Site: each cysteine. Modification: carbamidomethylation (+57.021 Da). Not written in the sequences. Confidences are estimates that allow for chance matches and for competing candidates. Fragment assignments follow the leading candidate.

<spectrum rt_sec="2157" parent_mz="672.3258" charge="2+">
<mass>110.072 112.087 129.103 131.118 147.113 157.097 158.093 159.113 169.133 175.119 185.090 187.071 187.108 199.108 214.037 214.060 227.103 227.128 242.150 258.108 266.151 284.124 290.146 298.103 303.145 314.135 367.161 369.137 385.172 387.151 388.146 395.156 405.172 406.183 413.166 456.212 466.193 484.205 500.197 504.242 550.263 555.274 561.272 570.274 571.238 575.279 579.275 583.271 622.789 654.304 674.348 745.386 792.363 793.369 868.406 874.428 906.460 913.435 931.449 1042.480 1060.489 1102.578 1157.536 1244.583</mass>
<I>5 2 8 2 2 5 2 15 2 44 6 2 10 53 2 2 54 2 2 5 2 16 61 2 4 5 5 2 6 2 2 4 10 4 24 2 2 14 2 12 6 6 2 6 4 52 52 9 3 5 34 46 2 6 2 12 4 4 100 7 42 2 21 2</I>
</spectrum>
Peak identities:
175.119,y1 +R
290.146,y2 +D
405.172,y3 +D
504.242,y4 +V
575.279,y5 +A
674.348,y6 +V
745.386,y7 +A
874.428,y8 +E
931.449,y9 +G
1060.489,y10 +E
1157.536,y11 +P
579.275,y11²⁺
1244.583,y12 +S
622.789,y12²⁺
187.108,b2 +VS
158.093,y1-NH3
388.146,y3-NH3
913.435,y9-H2O
1042.480,y10-H2O
570.274,y11-H2O²⁺
266.151,b3-H2O
159.113,a2
157.097,SP-CO internal
185.090,SP internal
187.071,EG internal
199.108,PE-CO internal
227.103,PE internal
242.150,AVA internal
258.108,GEA internal
284.124,PEG internal
314.135,SPE internal
387.151,EGEA internal
413.166,PEGE internal
484.205,PEGEA internal
583.271,PEGEAV internal
112.087,imm R-NH3
Possible identities:
1. VSPEGEAVAVDDR	confident, 99%
PTMs: none | Intensity explained: 89% | Backbone bonds with an ion: 12 of 12 | Measured neutral mass: 1342.637 Da | Order not shown by the fragments: none

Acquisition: The sample analysed here came from Dreissena polymorpha. enzyme=trypsin. Spectrometer: Q Exactive.